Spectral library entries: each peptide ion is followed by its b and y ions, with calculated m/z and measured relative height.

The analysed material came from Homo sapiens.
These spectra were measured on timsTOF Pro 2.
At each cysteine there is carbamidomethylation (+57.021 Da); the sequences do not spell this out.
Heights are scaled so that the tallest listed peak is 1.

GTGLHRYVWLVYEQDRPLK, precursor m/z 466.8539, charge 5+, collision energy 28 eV
311.67: 0.68 = b(6)++
329.18: 0.51 = b(4)
378.72: 0.54 = y(6)++
442.74: 0.73 = b(8)++
443.24: 0.79 = y(7)++
513.35: 0.35 = y(4)
524.77: 0.42 = y(8)++
535.78: 0.74 = b(9)++
592.32: 1.00 = b(10)++
622.34: 0.38 = b(6)
628.38: 0.44 = y(5)
723.89: 0.55 = y(11)++
756.44: 0.31 = y(6)
773.42: 0.55 = y(12)++
785.41: 0.43 = b(7)
884.47: 0.69 = b(8)
885.48: 0.58 = y(7)
1048.54: 0.44 = y(8)
1070.55: 0.21 = b(9)

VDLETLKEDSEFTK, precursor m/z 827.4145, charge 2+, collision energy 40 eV
395.23: 0.26 = y(3)
457.23: 0.50 = b(4)
558.28: 0.62 = b(5)
611.30: 0.90 = y(5)
671.36: 0.95 = b(6)
726.33: 0.77 = y(6)
799.46: 0.96 = b(7)
855.37: 0.30 = y(7)
928.50: 0.66 = b(8)
983.47: 0.51 = y(8)
1043.53: 0.97 = b(9)
1096.55: 0.14 = y(9)
1130.56: 0.39 = b(10)
1197.60: 1.00 = y(10)
1326.64: 0.36 = y(11)
1406.67: 0.58 = b(12)

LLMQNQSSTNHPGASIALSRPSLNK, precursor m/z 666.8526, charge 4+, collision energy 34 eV
227.18: 0.41 = b(2)
358.22: 0.48 = b(3)
558.32: 0.59 = y(5)
593.35: 0.75 = y(11)++
600.32: 0.77 = b(5)
705.91: 0.99 = y(14)++
740.35: 0.57 = b(14)++
774.44: 0.60 = y(15)++
801.46: 0.54 = y(7)
815.41: 0.33 = b(7)
831.46: 0.64 = y(16)++
881.98: 0.44 = y(17)++
914.54: 0.68 = y(8)
925.50: 0.98 = y(18)++
969.01: 1.00 = y(19)++
985.58: 0.72 = y(9)
1090.06: 0.65 = y(21)++
1098.66: 0.41 = y(10)
1117.53: 0.57 = b(10)
1146.08: 0.58 = b(22)++
1185.69: 0.59 = y(11)
1313.75: 0.20 = y(13)
1410.81: 0.55 = y(14)